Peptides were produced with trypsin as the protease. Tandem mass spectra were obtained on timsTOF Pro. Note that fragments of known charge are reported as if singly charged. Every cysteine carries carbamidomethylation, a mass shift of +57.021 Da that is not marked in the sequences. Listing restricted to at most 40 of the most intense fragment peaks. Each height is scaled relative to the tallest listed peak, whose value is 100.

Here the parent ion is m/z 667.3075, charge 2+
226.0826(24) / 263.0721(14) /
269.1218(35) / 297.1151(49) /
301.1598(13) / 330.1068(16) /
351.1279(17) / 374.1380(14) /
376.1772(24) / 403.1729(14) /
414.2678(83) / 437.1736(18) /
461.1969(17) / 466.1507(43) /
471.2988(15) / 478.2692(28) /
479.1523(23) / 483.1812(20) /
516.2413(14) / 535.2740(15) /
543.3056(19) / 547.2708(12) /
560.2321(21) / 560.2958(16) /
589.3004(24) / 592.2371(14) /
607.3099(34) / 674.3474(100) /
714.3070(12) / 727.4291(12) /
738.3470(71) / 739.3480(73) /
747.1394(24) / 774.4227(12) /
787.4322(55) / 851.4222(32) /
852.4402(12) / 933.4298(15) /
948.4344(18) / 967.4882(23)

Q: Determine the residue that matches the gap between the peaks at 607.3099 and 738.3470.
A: Observed difference: 131.0371. Matching residue: methionine (M). Residue mass: 131.0405.

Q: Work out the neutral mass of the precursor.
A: Evaluating 2 × (m/z − 1.00728) gives 1332.600 Da.

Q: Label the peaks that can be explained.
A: [(478.2692, "y4"), (607.3099, "y5"), (738.3470, "y6"), (851.4222, "y7"), (226.0826, "b2"), (297.1151, "b3"), (483.1812, "b5"), (414.2678, "y4-CH4SO"), (589.3004, "y5-H2O"), (674.3474, "y6-CH4SO"), (787.4322, "y7-CH4SO"), (948.4344, "y8-H2O"), (351.1279, "b4-NH3"), (466.1507, "b5-NH3"), (269.1218, "a3")]

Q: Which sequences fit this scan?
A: (pyro)-QNAADIMEAM(ox)LK
Confidence in the match: very high

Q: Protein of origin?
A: A-kinase anchor protein 4 (Akap4, Q60662), residues 416 to 427; it is shared, with other genes numbering 1.